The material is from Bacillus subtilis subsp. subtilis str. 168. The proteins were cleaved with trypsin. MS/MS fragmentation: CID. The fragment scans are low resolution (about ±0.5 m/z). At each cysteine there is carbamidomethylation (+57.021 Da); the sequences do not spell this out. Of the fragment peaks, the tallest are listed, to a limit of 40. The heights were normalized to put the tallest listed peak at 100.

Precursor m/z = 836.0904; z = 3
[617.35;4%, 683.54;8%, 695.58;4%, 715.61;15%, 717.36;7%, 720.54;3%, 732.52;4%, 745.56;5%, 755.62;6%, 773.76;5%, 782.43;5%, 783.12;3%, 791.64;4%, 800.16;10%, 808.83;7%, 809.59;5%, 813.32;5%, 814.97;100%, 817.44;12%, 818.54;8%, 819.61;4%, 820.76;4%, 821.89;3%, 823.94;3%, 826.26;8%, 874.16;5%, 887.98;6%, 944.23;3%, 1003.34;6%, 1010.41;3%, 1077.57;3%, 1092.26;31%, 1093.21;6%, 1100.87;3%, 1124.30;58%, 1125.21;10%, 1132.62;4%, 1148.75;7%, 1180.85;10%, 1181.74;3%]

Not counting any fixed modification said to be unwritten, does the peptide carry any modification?
Yes. To report: oxidation on M17.

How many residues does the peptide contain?
Number of residues: 21.

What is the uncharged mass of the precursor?
The calculation (m/z − 1.00728) × 3 returns 2505.249 Da.

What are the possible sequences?
IEDYVVENDRRNSAIPM[Oxidation]LDLK
Probability correct: 0.95

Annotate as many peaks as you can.
695.58 -> b11 2+, 715.61 -> y12 2+, 732.52 -> y6, 887.98 -> b15 2+, 1077.57 -> b9, 1124.30 -> b19 2+, 1132.62 -> y19 2+, 1180.85 -> b20 2+

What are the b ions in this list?
b9, b11, b15, b19 and b20.

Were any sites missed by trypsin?
It contains 2, located after R10 and R11.

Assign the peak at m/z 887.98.
Assignment for m/z 887.98: b15 2+, i.e. the first 15 residues (IEDYVVENDRRNSAI), charge 2+.

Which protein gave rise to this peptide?
2,3,4,5-tetrahydropyridine-2,6-dicarboxylate N-acetyltransferase (dapH, O34981), residues 68 to 88.